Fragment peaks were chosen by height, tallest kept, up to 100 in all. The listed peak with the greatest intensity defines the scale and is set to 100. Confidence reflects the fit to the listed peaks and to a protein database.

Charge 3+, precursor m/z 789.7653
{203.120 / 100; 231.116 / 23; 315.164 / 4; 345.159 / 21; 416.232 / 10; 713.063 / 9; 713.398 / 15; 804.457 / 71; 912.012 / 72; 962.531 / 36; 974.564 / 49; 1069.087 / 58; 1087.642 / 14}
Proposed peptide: MVGGVTPGKGGTTHLGLPVFNTVK
Posterior probability: 90%
Mods: none | Molecular formula: C106H175N29O30S | Calculated mass: 2366.2780 Da | Precursor error: -1.7 ppm | Explained intensity: 98% | Bonds covered: 7 of 23 | Protein: Succinate--CoA ligase [ADP-forming] subunit alpha (sucD, Q88FB3) | Position in protein: 35-58 | Protein's organism: Pseudomonas putida | Neutral mass: 2366.274 Da
Annotation:
| m/z | ion |
|---|---|
| 203.12 | a2 |
| 231.12 | b2 |
| 315.16 | NTV internal |
| 345.16 | b4 |
| 713.06 | y22³⁺ |
| 713.40 | y22³⁺ 13C |
| 804.46 | y7 |
| 912.01 | y18²⁺ |
| 962.53 | y19²⁺ |
| 974.56 | y9 |
| 1069.09 | y22²⁺ |
| 1087.64 | y10 |

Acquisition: Sampled organism(s): Pseudomonas putida KT2440. Sample details: strain: PaW85 (KT2440 isogenic); material: whole cells; genotype: rluA deletion; medium: M9 glucose + casamino acids; time: mid-log phase. Proteins were cut into peptides with trypsin. These spectra were measured on LTQ Orbitrap XL.